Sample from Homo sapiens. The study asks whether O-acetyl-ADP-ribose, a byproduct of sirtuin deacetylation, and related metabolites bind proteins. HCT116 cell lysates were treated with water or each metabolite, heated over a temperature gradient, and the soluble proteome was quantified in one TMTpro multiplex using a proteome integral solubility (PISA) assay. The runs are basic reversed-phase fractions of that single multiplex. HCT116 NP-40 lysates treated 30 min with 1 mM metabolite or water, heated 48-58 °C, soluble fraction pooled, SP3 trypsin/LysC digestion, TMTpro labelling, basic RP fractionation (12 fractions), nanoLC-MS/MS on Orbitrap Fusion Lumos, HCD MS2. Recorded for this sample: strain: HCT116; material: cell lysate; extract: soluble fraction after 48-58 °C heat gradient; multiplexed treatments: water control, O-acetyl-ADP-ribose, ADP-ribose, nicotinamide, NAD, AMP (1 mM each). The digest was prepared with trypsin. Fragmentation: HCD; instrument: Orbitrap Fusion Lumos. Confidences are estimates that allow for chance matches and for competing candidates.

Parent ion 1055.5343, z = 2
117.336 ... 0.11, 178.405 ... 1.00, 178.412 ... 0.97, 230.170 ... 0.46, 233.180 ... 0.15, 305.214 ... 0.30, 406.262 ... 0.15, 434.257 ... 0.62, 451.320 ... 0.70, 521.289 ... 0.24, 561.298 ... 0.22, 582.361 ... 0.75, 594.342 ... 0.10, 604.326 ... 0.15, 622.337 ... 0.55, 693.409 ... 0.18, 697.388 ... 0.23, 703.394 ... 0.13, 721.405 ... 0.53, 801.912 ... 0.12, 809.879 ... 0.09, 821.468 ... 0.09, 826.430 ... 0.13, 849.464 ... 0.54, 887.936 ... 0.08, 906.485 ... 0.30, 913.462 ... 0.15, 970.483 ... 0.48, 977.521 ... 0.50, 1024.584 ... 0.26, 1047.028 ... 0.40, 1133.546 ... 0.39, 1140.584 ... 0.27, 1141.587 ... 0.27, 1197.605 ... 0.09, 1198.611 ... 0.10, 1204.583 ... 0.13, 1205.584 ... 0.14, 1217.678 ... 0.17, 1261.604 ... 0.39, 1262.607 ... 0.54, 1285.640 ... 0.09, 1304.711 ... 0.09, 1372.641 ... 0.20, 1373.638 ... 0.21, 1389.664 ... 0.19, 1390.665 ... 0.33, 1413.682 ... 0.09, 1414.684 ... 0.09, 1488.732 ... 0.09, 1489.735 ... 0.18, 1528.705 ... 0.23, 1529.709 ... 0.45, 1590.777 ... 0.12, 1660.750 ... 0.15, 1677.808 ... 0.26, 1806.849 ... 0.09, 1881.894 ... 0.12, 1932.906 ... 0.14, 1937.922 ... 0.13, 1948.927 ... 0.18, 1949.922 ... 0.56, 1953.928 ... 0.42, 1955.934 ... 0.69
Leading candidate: (+304.21)-ESTVQGAYGSEDMK(+304.21) (prob. 0.99)
Calculated mass: 2109.0545 Da
Share of listed intensity explained: 58%
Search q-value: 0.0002
From protein: General transcription factor IIE subunit 1 (GTF2E1, P29083)
Position in protein: 283-296
Organism: Homo sapiens
Measured neutral mass: 2109.054 Da
Order not shown by the fragments: none
Peak annotations: whole tag 305.214; a1 406.262; b1 434.257; y1 451.320; b2 521.289; y2 582.361; a3 594.342; b3-H2O 604.326; b3 622.337; a4 693.409; y3 697.388; b4-H2O 703.394; b4 721.405; a5 821.468; y4 826.430; b5 849.464; b6 906.485; y5 913.462; y6 970.483; b7 977.521; prec-NH3^2 1047.028; y7 1133.546; b8 1140.584; b8 13C 1141.587; b9 1197.605; b9 13C 1198.611; y8 1204.583; y8 13C 1205.584; y9 1261.604; y9 13C 1262.607; y10-NH3 1372.641; y10-NH3 13C 1373.638; y10 1389.664; b11 1413.682; b11 13C 1414.684; y11 1488.732; b12 1528.705